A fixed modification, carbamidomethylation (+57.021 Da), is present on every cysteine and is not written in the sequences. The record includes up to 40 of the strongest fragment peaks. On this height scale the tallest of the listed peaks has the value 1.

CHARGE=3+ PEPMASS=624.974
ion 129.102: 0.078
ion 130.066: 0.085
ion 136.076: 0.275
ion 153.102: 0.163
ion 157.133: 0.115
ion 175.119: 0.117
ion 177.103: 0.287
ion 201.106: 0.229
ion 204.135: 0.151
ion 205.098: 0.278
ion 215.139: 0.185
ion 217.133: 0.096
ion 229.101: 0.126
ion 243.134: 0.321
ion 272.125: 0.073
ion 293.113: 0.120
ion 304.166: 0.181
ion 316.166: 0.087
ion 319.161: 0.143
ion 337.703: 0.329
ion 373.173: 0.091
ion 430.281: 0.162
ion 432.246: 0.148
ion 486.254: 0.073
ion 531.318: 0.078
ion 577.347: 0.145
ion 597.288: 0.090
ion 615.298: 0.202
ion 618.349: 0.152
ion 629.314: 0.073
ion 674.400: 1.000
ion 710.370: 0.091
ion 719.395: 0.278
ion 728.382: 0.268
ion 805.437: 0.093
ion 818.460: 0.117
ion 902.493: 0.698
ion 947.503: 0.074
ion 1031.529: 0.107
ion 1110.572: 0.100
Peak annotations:
204.135 y2 +GK
319.161 y3 +D
432.246 y4 +L
531.318 y5 +V
618.349 y6 +S
719.395 y7 +T
818.460 y8 +V
947.503 y9 +E
1110.572 y10 +Y
205.098 b2 +GF
304.166 b3 +V
129.102 y1-H2O
177.103 a2
272.125 internal-DGV
136.076 Y immonium
Best candidate: GFVMGDGVYEVTSVLDGK
Posterior probability: 99%
Elemental formula: C83H129N19O28S | Explained intensity: 32% | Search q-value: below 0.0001 | Source protein: Probable branched-chain-amino-acid aminotransferase (Pden_0798, A1B066) | Position in protein: 25-42 | Taxon: Paracoccus denitrificans | Order taken from the database: G1-F2, M4-V8, G17-K18
Another precursor seems to contribute: IEITDGVIEPMPFAIAR, charge 3, m/z 624.67; its peaks: y1 175.119, b2 243.134, y4 430.281, y5 577.347, b6 629.314, y6 674.400, b7 728.382, y7 805.437, y8 902.493

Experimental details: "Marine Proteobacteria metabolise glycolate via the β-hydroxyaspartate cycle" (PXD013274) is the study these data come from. The biological source of the sample is Paracoccus denitrificans PD1222. Recorded for this sample: strain: PD1222; material: cells; time: mid-exponential phase; extract: SDS lysate, tryptic peptides (SP3). Peptides were produced with trypsin as the protease. Mass spectrometer: Q Exactive.